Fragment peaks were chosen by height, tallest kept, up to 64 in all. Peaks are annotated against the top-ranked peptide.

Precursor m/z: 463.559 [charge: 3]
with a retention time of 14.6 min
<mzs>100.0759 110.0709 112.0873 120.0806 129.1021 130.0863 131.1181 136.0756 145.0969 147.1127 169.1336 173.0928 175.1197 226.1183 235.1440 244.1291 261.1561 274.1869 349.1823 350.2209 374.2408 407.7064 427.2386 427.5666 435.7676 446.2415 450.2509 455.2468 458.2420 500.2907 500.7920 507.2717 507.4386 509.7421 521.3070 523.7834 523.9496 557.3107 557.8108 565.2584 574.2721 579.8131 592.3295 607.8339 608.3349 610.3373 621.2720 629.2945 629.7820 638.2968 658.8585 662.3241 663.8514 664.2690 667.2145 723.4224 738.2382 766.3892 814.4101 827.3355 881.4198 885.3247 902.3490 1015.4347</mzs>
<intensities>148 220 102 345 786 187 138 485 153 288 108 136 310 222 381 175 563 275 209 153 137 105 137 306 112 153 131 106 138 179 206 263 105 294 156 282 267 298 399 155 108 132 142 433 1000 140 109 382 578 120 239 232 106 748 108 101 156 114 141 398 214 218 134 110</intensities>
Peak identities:
m/z 129.1021: y1-H2O
m/z 629.7820: y10-NH3++
m/z 261.1561: y2
m/z 629.2945: y10-H2O++
m/z 120.0806: immonium F
m/z 509.7421: y8++
m/z 147.1127: y1
m/z 110.0709: immonium H
m/z 881.4198: y7
m/z 130.0863: y1-NH3
m/z 244.1291: y2-NH3
m/z 521.3070: y4
m/z 565.2584: y9-H2O++
m/z 446.2415: int(AFIN)
m/z 374.2408: y3
m/z 638.2968: y10++
m/z 766.3892: y6
m/z 1015.4347: b8
m/z 574.2721: y9++
Assignment: IQEHDC[Propionamide]AFINK, leaning

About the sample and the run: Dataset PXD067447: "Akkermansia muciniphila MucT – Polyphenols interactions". organism=Akkermansia muciniphila ATCC BAA-835. The proteins had been digested by trypsin. Acquisition details: instrument Orbitrap Exploris 480, fragmentation HCD.